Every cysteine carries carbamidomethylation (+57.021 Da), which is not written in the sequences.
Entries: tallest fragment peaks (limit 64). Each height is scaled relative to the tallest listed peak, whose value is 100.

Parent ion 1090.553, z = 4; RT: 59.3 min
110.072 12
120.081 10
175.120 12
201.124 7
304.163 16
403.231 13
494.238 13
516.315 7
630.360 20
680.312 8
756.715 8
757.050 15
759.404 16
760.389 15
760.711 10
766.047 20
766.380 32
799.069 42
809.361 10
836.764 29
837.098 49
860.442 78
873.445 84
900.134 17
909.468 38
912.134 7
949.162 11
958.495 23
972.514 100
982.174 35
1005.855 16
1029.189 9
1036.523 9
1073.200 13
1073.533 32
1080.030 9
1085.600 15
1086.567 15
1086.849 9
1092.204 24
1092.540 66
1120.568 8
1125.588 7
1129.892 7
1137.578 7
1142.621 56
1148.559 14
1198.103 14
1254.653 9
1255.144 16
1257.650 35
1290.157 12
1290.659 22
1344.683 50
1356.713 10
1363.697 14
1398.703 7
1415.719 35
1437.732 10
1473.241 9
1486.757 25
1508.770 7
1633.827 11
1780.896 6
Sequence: DIQHWESLKPEERYFISHVLAFFAASDGIVNENLVER
Match confidence: confident, 99%
Next best: nothing close
Molecular formula: C199H296N52O59 | Calculated mass: 4358.1760 Da | Intensity explained: 88% | Bonds covered: 25 of 36 | Measured neutral mass: 4358.183 Da | Order not shown by the fragments: D1-H4, S7-K9, P10-I16
What each peak is: 175.12 = y1, 304.16 = y2, 403.23 = y3, 516.32 = y4, 630.36 = y5, 759.40 = y6, 873.45 = y7, 972.51 = y8, 1085.60 = y9, 1142.62 = y10, 1257.65 = y11, 1344.68 = y12, 1415.72 = y13, 1486.76 = y14, 1633.83 = y15, 1780.90 = y16, 494.24 = b4, 680.31 = b5, 809.36 = b6, 1137.58 = b9, 1036.52 = b16^2, 1080.03 = b17^2, 1148.56 = b18^2, 766.05 = b18^3, 1198.10 = b19^2, 799.07 = b19^3, 1254.65 = b20^2, 836.76 = b20^3, 1290.16 = b21^2, 860.44 = b21^3, 1363.70 = b22^2, 909.47 = b22^3, 958.50 = b23^3, 982.17 = b24^3, 1005.86 = b25^3, 1073.20 = b27^3, 1092.20 = b28^3, 1125.59 = y10-NH3, 1398.70 = y13-NH3, 201.12 = a2, 110.07 = imm. H, 120.08 = imm. F, 766.38 = b18^3 isotope, 837.10 = b20^3 isotope, 1073.53 = b27^3 isotope, 1092.54 = b28^3 isotope, 1255.14 = b20^2 isotope, 1290.66 = b21^2 isotope

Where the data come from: In terms of species, the sample is from Homo sapiens. Protease used: trypsin. The technique used to fragment the peptides was HCD.